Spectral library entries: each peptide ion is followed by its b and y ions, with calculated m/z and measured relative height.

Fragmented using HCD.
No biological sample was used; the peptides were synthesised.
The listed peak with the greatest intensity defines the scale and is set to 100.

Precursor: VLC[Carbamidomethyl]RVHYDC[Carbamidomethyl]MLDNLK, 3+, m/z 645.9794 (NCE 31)
147.113 66 y1+
213.160 20 b2+
245.137 2 y4++
260.197 27 y2+
373.190 3 b3+
374.240 39 y3+
383.213 67 b6++
447.215 6 y7++
464.745 23 b7++
489.267 21 y4+
522.258 62 b8++
529.292 20 b4+
586.260 6 y9++
602.273 62 b9++
602.351 23 y5+
628.360 36 b5+
654.789 18 y10++
667.794 42 b10++
704.323 2 y11++
724.336 18 b11++
765.419 73 b6+
781.849 87 b12++
838.871 60 b13++
862.389 100 y13++
893.422 40 y7+
895.413 17 b14++
918.931 59 y14++
928.482 10 b7+
1008.449 46 y8+
1043.509 10 b8+
1171.512 27 y9+
1203.540 2 b9+
1308.571 2 y10+
1334.580 2 b10+

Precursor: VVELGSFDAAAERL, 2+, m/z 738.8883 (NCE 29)
132.102 1 y1+
199.144 100 b2+
288.203 10 y2+
328.187 93 b3+
417.246 9 y3+
441.271 9 b4+
446.730 1 y8++
488.283 19 y4+
490.246 1 y9++
498.292 3 b5+
518.757 1 y10++
559.320 18 y5+
575.299 5 y11++
585.324 2 b6+
630.357 28 y6+
639.820 3 y12++
673.341 1 b13++
689.354 1 y13++
732.393 1 b7+
745.384 27 y7+
847.420 1 b8+
892.452 21 y8+
918.457 1 b9+
979.484 26 y9+
989.494 1 b10+
1036.506 87 y10+
1149.590 35 y11+
1278.632 39 y12+
1377.701 2 y13+

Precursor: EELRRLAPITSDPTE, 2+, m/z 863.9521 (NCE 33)
148.060 1 y1+
249.108 1 y2+
259.092 1 b2+
346.161 6 y3+
434.754 1 b7++
461.188 1 y4+
528.278 1 b4+
539.822 1 b9++
590.346 1 b10++
633.862 1 b11++
649.268 1 y6+
678.367 1 y12++
684.379 1 b5+
691.375 100 b12++
734.910 5 y13++
739.902 1 b13++
790.426 1 b14++
797.463 1 b6+
799.431 3 y14++
859.404 1 y8+
868.500 1 b7+
930.441 1 y9+
1199.627 1 y11+
1381.743 1 b12+

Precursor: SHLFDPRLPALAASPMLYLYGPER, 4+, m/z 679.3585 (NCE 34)
175.119 16 y1+
225.098 34 b2+
311.153 1 y5++
338.182 23 b3+
367.695 1 y6++
401.214 15 y3+
449.227 1 y7++
458.236 68 y4+
485.251 5 b4+
567.806 7 b10++
571.289 1 y9++
600.278 41 b5+
619.816 3 y10++
621.299 100 y5+
624.348 19 b11++
659.867 20 b12++
673.368 2 y18+++
695.385 21 b13++
734.369 43 y13++
734.383 43 y6+
738.902 35 b14++
787.428 10 b15++
852.948 28 b16++
876.465 1 y23+++
897.446 39 y7+
909.490 11 b17++
931.498 1 y17++
966.516 2 b8+
991.022 4 b18++
1010.531 12 y8+
1134.605 2 b10+
1141.571 5 y9+
1238.624 3 y10+
1247.690 3 b11+
1318.727 2 b12+
1389.764 4 b13+
1476.796 5 b14+

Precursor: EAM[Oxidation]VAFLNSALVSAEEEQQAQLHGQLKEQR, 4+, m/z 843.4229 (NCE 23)
175.119 4 y1+
201.087 6 b2+
303.178 4 y2+
348.122 19 b3+
429.743 2 y7++
447.191 7 b4+
498.273 3 y8++
518.228 9 b5+
618.844 3 y10++
654.363 5 y11++
665.296 8 b6+
703.682 7 y18+++
718.392 5 y12++
736.705 9 y19+++
774.400 7 y20+++
778.380 4 b7+
782.421 11 y13++
827.089 2 y22+++
846.942 16 y14++
858.479 4 y7+
865.104 13 y23+++
892.423 3 b8+
902.798 9 y24+++
911.464 17 y15++
951.821 11 y25+++
975.500 8 y26+++
975.985 35 y16++
979.455 2 b9+
995.538 5 y8+
1008.523 6 y27+++
1011.504 37 y17++
1050.492 9 b10+
1055.020 100 y18++
1104.554 55 y19++
1161.096 25 y20++
1163.577 5 b11+
1196.614 13 y21++
1236.681 2 y10+
1240.130 8 y22++
1297.152 14 y23++
1353.694 3 y24++
1935.900 2 b18+

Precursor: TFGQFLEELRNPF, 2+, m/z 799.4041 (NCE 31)
166.086 1 y1+
249.123 60 b2+
263.139 71 y2+
306.145 13 b3+
377.182 12 y3+
434.203 24 b4+
509.272 1 y8++
533.283 41 y4+
581.272 11 b5+
611.317 3 b10++
646.367 43 y5+
646.835 1 y10++
668.338 3 b11++
694.356 4 b6+
775.410 50 y6+
823.398 2 b7+
904.452 100 y7+
952.441 3 b8+
1017.536 97 y8+
1164.605 92 y9+
1221.626 16 b10+
1292.663 9 y10+
1335.669 29 b11+
1349.685 55 y11+

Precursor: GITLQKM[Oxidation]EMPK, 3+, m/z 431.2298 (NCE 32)
147.113 25 y1+
171.113 33 b2+
244.166 100 y2+
272.160 7 b3+
375.206 18 y3+
390.193 7 y6++
454.222 11 y7++
504.249 9 y4+
510.764 19 y8++
561.288 36 y9++
573.288 1 b10++
651.284 14 y5+
779.379 22 y6+
907.438 16 y7+
1020.522 1 y8+

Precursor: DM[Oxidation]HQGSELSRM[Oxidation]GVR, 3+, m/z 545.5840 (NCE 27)
175.119 5 y1+
263.070 18 b2+
400.129 17 b3+
417.734 12 y7++
482.256 2 y8++
525.772 7 y9++
528.187 15 b4+
554.282 79 y10++
618.312 72 y11++
686.841 100 y12++
730.816 5 b13++
801.283 3 b7+

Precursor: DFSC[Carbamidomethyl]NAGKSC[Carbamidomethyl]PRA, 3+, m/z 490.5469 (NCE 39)
246.156 2 y2+
263.103 17 b2+
343.209 39 y3+
350.135 2 b3+
359.687 5 y6++
388.198 12 y7++
423.716 17 y8++
480.738 16 y9++
503.239 22 y4+
560.753 16 y10++
590.271 100 y5+
604.269 32 y11++
718.366 17 y6+
775.388 67 y7+
846.425 32 y8+
960.468 28 y9+